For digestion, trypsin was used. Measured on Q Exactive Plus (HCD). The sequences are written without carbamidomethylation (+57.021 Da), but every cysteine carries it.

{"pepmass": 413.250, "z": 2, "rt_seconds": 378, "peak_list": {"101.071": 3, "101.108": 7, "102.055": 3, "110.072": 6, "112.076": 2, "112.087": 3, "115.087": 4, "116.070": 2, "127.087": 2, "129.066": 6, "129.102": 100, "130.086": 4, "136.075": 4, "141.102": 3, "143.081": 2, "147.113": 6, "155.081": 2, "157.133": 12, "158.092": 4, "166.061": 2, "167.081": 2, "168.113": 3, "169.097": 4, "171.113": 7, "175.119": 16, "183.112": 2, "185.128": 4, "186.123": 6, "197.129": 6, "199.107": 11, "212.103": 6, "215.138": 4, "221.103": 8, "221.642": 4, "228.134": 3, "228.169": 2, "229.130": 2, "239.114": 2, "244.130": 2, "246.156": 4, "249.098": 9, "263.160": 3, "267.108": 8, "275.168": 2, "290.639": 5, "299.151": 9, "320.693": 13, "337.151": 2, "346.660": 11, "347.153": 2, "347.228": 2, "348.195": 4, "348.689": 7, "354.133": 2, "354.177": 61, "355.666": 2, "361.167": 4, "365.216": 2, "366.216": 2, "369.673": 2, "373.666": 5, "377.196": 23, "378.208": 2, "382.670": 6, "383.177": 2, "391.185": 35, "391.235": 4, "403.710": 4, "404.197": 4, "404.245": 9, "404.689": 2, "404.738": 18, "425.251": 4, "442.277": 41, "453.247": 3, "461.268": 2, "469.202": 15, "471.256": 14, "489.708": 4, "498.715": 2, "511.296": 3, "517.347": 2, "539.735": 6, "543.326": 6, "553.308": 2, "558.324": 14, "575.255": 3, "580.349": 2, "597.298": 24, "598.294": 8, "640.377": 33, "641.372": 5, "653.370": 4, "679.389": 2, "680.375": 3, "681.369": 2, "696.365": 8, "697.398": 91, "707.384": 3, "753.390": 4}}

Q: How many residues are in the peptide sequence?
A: A total of 8 residues.

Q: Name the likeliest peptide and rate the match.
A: KGPTPVAR
Posterior probability: 0.99

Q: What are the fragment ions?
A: 697.40: y7+; 442.28: y4+; 640.38: y6+; 404.74: p-NH3++; 175.12: y1+; 320.69: y6++; 404.25: p-H2O++; 101.11: a1+; 186.12: b2+; 543.33: y5+; 221.64: y4++; 425.25: y4-NH3+; 246.16: y2+; 158.09: y1-NH3+; 169.10: b2-NH3+; 680.38: y7-NH3+; 263.16: y5-H2O++; 168.11: b2-H2O+; 112.09: imm. R-NH3; 366.22: b4-H2O+; 229.13: y2-NH3+; 679.39: y7-H2O+; 580.35: b6+

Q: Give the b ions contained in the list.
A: b2 and b6.